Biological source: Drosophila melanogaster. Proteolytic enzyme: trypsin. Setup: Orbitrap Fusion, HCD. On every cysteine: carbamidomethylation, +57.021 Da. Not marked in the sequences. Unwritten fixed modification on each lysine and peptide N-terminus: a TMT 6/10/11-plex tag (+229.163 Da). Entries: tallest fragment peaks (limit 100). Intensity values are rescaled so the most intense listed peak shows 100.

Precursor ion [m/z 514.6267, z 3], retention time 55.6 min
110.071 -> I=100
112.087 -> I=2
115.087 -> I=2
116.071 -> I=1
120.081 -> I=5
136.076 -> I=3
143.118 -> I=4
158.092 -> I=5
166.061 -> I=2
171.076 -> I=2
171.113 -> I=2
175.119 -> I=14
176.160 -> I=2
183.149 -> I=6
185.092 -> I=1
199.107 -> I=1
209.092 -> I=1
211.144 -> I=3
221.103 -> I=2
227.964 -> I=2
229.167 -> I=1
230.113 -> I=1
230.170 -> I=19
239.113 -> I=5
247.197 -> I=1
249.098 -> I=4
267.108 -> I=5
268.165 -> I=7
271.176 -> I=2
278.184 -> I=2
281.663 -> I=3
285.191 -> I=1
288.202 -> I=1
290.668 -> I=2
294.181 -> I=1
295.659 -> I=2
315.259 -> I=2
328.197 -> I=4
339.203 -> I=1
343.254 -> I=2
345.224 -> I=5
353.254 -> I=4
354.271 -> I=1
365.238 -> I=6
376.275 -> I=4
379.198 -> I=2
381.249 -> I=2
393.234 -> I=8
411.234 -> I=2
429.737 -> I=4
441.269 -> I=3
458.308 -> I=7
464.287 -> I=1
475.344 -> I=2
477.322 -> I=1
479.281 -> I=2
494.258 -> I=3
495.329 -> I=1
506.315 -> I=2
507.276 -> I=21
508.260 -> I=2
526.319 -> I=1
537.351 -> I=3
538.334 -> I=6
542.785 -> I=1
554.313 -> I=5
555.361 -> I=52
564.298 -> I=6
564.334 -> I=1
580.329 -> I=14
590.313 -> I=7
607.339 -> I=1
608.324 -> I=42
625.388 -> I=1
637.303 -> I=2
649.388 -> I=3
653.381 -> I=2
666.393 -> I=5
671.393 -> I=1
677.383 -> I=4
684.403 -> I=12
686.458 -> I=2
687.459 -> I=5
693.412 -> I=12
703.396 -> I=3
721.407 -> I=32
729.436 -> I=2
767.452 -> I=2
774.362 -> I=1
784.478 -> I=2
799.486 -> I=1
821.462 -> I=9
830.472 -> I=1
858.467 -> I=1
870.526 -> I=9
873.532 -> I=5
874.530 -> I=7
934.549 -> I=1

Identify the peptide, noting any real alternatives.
{"YNTLHEPLGIR": "99%"}

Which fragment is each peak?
{"175.119": "y1", "288.202": "y2", "345.224": "y3", "458.308": "y4", "555.361": "y5", "278.184": "y5^2+", "684.403": "y6", "821.462": "y7", "411.234": "y7^2+", "934.549": "y8", "393.234": "b1", "507.276": "b2", "608.324": "b3", "721.407": "b4", "858.467": "b5", "429.737": "b5^2+", "494.258": "b6^2+", "542.785": "b7^2+", "158.092": "y1-NH3", "271.176": "y2-NH3", "328.197": "y3-NH3", "538.334": "y5-NH3", "666.393": "y6-H2O", "590.313": "b3-H2O", "703.396": "b4-H2O", "365.238": "a1", "479.281": "a2", "580.329": "a3", "693.412": "a4", "830.472": "a5", "143.118": "int. LG-CO", "171.113": "int. LG", "183.149": "int. PL-CO", "211.144": "int. PL", "239.113": "int. HE-CO", "249.098": "int. HE-H2O", "267.108": "int. HE", "268.165": "int. PLG", "381.249": "int. PLGI", "110.071": "Imm-H", "112.087": "Imm-R-NH3", "136.076": "Imm-Y", "230.170": "intact tag"}